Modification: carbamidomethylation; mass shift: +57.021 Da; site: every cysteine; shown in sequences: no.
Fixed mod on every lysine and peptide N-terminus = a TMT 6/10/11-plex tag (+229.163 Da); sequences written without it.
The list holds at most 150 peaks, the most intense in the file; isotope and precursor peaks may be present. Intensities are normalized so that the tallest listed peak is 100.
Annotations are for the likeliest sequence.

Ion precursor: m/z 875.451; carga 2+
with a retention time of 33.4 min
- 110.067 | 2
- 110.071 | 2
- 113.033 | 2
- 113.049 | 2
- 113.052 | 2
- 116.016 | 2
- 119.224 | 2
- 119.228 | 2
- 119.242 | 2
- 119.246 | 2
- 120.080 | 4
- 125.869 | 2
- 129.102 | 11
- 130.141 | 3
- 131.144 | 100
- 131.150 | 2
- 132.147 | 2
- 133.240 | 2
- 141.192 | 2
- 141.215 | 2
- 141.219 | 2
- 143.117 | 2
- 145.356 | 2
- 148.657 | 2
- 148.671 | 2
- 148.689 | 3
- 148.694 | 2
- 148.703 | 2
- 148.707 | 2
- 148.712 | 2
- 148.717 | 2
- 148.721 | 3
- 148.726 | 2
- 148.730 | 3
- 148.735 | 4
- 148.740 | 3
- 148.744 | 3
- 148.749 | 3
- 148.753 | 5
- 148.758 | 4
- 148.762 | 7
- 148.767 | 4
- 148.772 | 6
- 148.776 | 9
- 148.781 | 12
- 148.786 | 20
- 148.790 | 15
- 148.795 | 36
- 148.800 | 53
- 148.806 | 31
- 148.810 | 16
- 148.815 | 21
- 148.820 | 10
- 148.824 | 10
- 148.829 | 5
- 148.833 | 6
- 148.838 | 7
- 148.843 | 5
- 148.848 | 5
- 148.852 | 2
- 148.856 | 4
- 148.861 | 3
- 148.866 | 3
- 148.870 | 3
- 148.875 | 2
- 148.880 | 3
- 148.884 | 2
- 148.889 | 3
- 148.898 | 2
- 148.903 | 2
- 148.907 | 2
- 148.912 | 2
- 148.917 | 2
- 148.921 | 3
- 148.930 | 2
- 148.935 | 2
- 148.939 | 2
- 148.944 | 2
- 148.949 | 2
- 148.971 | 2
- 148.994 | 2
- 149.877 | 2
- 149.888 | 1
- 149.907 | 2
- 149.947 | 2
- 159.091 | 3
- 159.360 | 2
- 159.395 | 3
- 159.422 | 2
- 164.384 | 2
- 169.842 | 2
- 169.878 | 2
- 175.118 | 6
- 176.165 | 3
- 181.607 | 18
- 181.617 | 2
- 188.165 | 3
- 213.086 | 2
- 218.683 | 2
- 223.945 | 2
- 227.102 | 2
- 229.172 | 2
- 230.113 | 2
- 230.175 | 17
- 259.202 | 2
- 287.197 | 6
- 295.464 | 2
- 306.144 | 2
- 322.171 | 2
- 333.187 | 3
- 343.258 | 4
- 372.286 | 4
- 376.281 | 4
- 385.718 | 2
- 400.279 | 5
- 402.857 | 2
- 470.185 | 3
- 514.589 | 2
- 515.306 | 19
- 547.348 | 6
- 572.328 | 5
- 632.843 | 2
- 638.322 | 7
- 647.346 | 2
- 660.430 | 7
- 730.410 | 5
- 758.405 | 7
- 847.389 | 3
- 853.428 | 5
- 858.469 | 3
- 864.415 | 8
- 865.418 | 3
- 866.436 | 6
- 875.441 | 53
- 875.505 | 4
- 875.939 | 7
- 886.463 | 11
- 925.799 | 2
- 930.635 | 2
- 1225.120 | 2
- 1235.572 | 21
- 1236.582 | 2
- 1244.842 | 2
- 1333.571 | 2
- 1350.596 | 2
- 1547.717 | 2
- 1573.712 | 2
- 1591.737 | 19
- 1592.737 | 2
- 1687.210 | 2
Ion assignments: 175.118 -> y1 +R; 333.187 -> y3 +TG; 638.322 -> y6 +TGF; 864.415 -> y8 +PE; 1235.572 -> y11 +GWQ; 1350.596 -> y12 +D; 287.197 -> b1 +G; 400.279 -> b2 +I; 515.306 -> b3 +D; 572.328 -> b4 +G; 758.405 -> b5 +W; 886.463 -> b6 +Q; 847.389 -> y8-NH3; 1333.571 -> y12-NH3; 259.202 -> a1; 372.286 -> a2; 730.410 -> a5; 858.469 -> a6; 866.436 -> parent-H2O++; 875.441 -> parent++; 120.080 -> imm. F; 159.091 -> imm. W; 130.141 -> reporter ion; 131.144 -> reporter ion; 131.150 -> reporter ion; 132.147 -> reporter ion isotope; 865.418 -> y8 isotope; 875.939 -> parent++ isotope; 1236.582 -> y11 isotope
Potential peptides:
  GIDGWQPETGFTGR	99%
Modifications: only the fixed ones; Molecular formula: C75[13C]4H117N20[15N]O24; Explained intensity: 35%; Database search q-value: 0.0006; Precursor neutral mass: 1748.887 Da

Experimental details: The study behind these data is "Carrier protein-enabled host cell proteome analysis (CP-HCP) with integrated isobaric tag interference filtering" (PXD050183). Sample organism: Escherichia coli. Sample conditions: strain: DH5-alpha; material: cell lysate digest; medium: LB broth. Protein digestion was performed with trypsin. The peptide ions were fragmented by HCD; the mass spectrometer was Orbitrap Fusion.